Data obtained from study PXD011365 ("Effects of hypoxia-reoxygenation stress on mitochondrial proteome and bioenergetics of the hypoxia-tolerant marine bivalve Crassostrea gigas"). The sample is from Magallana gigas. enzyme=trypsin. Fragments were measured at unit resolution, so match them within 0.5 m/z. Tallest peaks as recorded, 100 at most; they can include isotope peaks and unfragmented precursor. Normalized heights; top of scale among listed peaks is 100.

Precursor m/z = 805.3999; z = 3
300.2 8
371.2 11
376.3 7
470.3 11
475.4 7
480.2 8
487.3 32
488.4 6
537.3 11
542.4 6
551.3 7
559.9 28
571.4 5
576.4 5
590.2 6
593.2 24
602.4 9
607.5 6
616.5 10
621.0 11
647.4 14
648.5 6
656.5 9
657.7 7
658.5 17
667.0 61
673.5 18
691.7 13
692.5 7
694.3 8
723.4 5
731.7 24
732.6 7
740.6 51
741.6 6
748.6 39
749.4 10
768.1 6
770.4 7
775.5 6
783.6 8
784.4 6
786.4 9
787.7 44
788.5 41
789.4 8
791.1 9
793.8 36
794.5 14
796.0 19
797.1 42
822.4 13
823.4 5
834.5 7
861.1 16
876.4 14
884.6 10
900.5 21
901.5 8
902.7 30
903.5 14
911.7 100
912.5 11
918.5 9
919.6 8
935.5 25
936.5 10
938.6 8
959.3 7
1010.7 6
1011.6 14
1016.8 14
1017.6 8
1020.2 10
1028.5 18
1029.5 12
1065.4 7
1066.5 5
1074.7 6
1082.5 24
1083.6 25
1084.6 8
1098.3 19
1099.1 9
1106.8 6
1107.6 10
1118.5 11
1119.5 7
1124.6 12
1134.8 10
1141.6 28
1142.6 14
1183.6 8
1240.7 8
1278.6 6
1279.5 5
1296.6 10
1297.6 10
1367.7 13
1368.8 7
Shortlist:
- SNYDITQLFTINQQTGDVQTK, 99%
Mods: none; Mass error: +0.7 ppm; Bond coverage: 15 of 20; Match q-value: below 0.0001; Source protein: Cadherin-87A (CGI_10025806, K1Q4S5); Residues: 878-898; Species: Magallana gigas; Neutral mass: 2413.178 Da; Residues the ladder does not order: S1-D4, N12-Q13, Q19-T20
Peaks accounted for: 376.3 y(3) +QTK | 475.4 y(4) +V | 590.2 y(5) +D | 647.4 y(6) +G | 748.6 y(7) +T | 876.4 y(8) +Q | 1118.5 y(10) +NQ | 559.9 y(10) 2+ | 616.5 y(11) 2+ +I | 667.0 y(12) 2+ +T | 740.6 y(13) 2+ +F | 797.1 y(14) 2+ +L | 861.1 y(15) 2+ +Q | 911.7 y(16) 2+ +T | 480.2 b(4) | 593.2 b(5) +I | 694.3 b(6) +T | 822.4 b(7) +Q | 935.5 b(8) +L | 1082.5 b(9) +F | 1183.6 b(10) +T | 1296.6 b(11) +I | 884.6 b(15) 2+ | 1020.2 b(18) 2+ +GDV | 1134.8 b(20) 2+ +QT | 918.5 b(8)-NH3 | 1065.4 b(9)-NH3 | 1278.6 b(11)-H2O | 648.5 y(6) iso1 | 749.4 y(7) iso1 | 823.4 b(7) iso1 | 936.5 b(8) iso1 | 1066.5 b(9)-NH3 iso1 | 1119.5 y(10) iso1 | 1279.5 b(11)-H2O iso1 | 1297.6 b(11) iso1